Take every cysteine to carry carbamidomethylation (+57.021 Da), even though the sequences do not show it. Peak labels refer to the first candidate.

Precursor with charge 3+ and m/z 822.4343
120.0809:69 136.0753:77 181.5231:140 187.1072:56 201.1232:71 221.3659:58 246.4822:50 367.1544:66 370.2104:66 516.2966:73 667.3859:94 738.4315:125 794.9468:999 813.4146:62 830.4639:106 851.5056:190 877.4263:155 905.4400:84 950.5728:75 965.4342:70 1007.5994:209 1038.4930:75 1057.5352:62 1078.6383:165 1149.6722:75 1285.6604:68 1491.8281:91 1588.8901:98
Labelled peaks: 667.3859 is y5; 738.4315 is y6; 851.5056 is y7; 950.5728 is y8; 1007.5994 is y9; 1078.6383 is y10; 1149.6722 is y11; 1491.8281 is y15; 1588.8901 is y16; 794.9468 is y16^2; 830.4639 is y17^2; 370.2104 is b5; 877.4263 is b10; 120.0809 is imm(F)
First choice: AGLGAAM(ox)AFAPPASSAAGVLALLHER
Confidence: fairly high, 90%
Also possible: none found
Modified residues: oxidation on M7
Theoretical neutral mass: 2464.2897 Da
Precursor mass error: -3.5 ppm
Intensity explained: 71%
Bond coverage: 11 of 25
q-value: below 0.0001
Protein's organism: Toxoplasma gondii
Observed mass: 2464.281 Da
Order not fixed by the main ion series: A1-A5, A6-F9, P12-S15, L22-R26

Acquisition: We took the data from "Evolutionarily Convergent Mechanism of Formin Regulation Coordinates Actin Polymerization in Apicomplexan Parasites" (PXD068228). The biological source of the sample is Toxoplasma gondii ME49. Experimental condition: strain: ME49; extract: in-gel tryptic digest. For digestion, trypsin was used. Acquisition instrument: Orbitrap Eclipse.